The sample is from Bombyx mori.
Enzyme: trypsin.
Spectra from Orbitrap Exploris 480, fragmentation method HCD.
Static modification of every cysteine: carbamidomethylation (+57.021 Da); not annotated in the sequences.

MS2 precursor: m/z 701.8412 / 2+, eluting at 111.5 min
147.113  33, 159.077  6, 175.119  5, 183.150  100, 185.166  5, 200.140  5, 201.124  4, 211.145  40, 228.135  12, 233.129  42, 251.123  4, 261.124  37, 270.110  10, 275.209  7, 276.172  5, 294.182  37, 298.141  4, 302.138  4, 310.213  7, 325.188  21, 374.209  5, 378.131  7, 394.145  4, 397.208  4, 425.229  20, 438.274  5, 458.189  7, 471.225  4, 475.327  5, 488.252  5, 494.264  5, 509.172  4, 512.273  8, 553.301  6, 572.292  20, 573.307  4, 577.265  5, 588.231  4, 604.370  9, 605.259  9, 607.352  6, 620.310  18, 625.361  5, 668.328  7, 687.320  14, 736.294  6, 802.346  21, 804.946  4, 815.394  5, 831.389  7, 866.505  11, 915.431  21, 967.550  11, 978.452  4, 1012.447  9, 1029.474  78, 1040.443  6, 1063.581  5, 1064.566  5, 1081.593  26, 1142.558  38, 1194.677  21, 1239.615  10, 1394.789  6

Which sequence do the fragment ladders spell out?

Precursor m/z 701.8412, charge 2+, neutral mass 1401.668 Da.

In the y series, reading runs from the C-terminus and begins at water plus a proton (19.018):
y1 147.113: +128.095 = K
y2 294.182: +147.069 = F
y4 572.292: +278.110 = a gap that fits D + Y, or F + M (order open)
y5 687.320: +115.028 = D
y6 802.346: +115.026 = D
y7 915.431: +113.085 = L/I
y8 1029.474: +114.043 = N
y9 1142.558: +113.084 = L/I
y10 1239.615: +97.057 = P
Step from the last y ion to MH+: 163.06 = Y

b-ion series, N-terminus onward, starting at 1.007 (a proton):
b2 261.124: +260.117 = a gap that fits L/I + M(+15.99), or P + Y (order open)
b3 374.209: +113.085 = L/I
b4 488.252: +114.043 = N
b? 831.389: +343.137 = residues not identified by this step
b? 978.452: +147.063 = F
From the last b ion to the whole peptide (MH+, less water): 406.21 = residues not identified by this step

Given the precursor mass, the b ion at 978.452 and the y ion at 294.182 break bonds that are 131.05 apart: M

The spectrum is assigned to YPINLDDFMFK, calculated mass 1401.664 Da. Telling L from I takes more than these masses.

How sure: 0.99
What each peak is: y_1 = 147.113, internal PI-CO = 183.150, internal IN-CO = 200.140, internal PI = 211.145, internal IN = 228.135, a_2 = 233.129, b_2 = 261.124, y_2-H2O = 276.172, y_2 = 294.182, internal PIN = 325.188, b_3 = 374.209, internal DDF = 378.131, internal DFM = 394.145, internal PINL = 438.274, internal NLDD = 458.189, b_4-NH3 = 471.225, b_4 = 488.252, internal DDFM = 509.172, internal PINLD = 553.301, y_4 = 572.292, y_10²⁺ = 620.310, internal PINLDD = 668.328, y_5 = 687.320, y_6 = 802.346, b_7 = 831.389, y_7 = 915.431, b_8 = 978.452, y_8-NH3 = 1012.447, y_8 = 1029.474, y_9 = 1142.558, y_10 = 1239.615
Another precursor seems to contribute: GTEPIVDSIINTYVETVKK (3+), giving b_2 = 159.077, y_2 = 275.209, y_4 = 475.327, y_5 = 604.370, y_7 = 866.505, y_8 = 967.550, y_9 = 1081.593, y_10 = 1194.677, y_12 = 1394.789